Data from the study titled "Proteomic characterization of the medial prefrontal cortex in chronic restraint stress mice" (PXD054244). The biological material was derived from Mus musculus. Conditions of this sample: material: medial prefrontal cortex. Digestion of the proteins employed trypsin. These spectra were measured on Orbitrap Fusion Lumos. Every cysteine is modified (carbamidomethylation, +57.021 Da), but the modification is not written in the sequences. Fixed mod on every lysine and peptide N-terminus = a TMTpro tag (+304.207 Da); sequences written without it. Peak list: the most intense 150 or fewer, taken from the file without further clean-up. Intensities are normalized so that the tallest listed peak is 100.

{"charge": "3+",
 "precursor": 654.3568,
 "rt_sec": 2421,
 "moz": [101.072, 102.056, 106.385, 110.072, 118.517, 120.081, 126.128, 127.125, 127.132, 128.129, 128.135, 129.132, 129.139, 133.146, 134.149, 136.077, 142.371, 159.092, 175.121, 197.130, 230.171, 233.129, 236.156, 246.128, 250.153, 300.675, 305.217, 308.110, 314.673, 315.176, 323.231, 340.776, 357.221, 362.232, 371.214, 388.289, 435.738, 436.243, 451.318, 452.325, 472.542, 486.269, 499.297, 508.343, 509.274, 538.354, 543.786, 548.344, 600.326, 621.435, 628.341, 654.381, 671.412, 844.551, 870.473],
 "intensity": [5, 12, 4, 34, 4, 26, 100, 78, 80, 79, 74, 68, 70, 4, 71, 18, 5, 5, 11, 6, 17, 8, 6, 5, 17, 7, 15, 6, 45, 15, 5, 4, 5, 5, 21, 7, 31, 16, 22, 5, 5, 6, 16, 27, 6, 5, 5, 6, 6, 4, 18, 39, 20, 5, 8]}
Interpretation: GHELEFCLYGK
Match probability: 99%
Monoisotopic mass: 1960.0374 Da; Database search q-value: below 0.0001; Protein's organism: Mus musculus; Observed mass: 1960.049 Da
Peaks accounted for: 102.056 (E immonium) | 110.072 (H immonium) | 120.081 (F immonium) | 126.128 (tag reporter) | 127.125 (tag reporter) | 127.132 (tag reporter) | 128.129 (tag reporter) | 128.135 (tag reporter) | 129.132 (tag reporter) | 129.139 (tag reporter) | 133.146 (tag reporter) | 134.149 (tag reporter) | 136.077 (Y immonium) | 250.153 (b2^2) | 305.217 (cleaved tag) | 308.110 (internal FC) | 314.673 (b3^2) | 315.176 (b3^2+i) | 362.232 (b1) | 371.214 (b4^2) | 435.738 (b5^2) | 436.243 (b5^2+i) | 451.318 (y1) | 452.325 (y1+i) | 499.297 (b2) | 508.343 (y2) | 509.274 (b6^2) | 628.341 (b3) | 671.412 (y3) | 870.473 (b5)